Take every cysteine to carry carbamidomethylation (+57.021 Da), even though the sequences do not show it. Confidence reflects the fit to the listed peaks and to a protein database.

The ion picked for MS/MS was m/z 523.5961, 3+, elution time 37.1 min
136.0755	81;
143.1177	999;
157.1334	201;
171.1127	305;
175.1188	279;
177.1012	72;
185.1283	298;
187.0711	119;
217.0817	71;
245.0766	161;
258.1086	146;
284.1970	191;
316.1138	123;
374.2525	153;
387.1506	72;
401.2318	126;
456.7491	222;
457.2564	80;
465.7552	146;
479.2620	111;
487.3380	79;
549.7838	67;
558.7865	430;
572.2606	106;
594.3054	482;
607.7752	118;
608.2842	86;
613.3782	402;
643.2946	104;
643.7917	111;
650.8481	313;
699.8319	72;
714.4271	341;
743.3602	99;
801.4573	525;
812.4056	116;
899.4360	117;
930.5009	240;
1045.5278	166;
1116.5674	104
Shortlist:
1. GILAADESTGS(+79.97)IAKR - very high, 98%
Calculated mass: 1567.7607 Da
Precursor mass error: +3.7 ppm
Matched intensity: 90%
Observed mass: 1567.766 Da
Residues whose order the peaks leave open: G1-I2, D6-E7, T9-S11, A13-K14
Assigned peaks: 143.1177 (a2) | 801.4573 (y8-H3PO4) | 594.3054 (y12-H3PO4++) | 558.7865 (y11-H3PO4++) | 613.3782 (y6-H3PO4) | 714.4271 (y7-H3PO4) | 650.8481 (y13-H3PO4++) | 171.1127 (b2) | 185.1283 (int. LA) | 175.1188 (y1) | 930.5009 (y9-H3PO4) | 157.1334 (int. LA-CO) | 284.1970 (b3) | 1045.5278 (y10-H3PO4) | 245.0766 (int. DE) | 374.2525 (y3) | 258.1086 (int. AAD) | 465.7552 (y9-H3PO4++) | 401.2318 (y8-H3PO4++) | 316.1138 (int. ADE) | 187.0711 (int. AD) | 607.7752 (y11++) | 899.4360 (y8) | 812.4056 (y7) | 643.7917 (y12++ 13C) | 572.2606 (y10++) | 1116.5674 (y11-H3PO4) | 643.2946 (y12++) | 487.3380 (y4) | 387.1506 (int. AADE) | 699.8319 (y13++) | 217.0817 (int. ES)

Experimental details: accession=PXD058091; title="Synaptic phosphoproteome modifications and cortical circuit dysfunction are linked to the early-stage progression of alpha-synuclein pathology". The sample originates from Mus musculus. Sample conditions: strain: C57; material: sensorimotor cortex homogenate; treatment: monomeric alpha-synuclein (control); time: 3 months post-injection; extract: phosphopeptide enrichment (PolyMAC). Cleavage enzyme: trypsin. MS instrument: Orbitrap Fusion Lumos | fragmentation: HCD.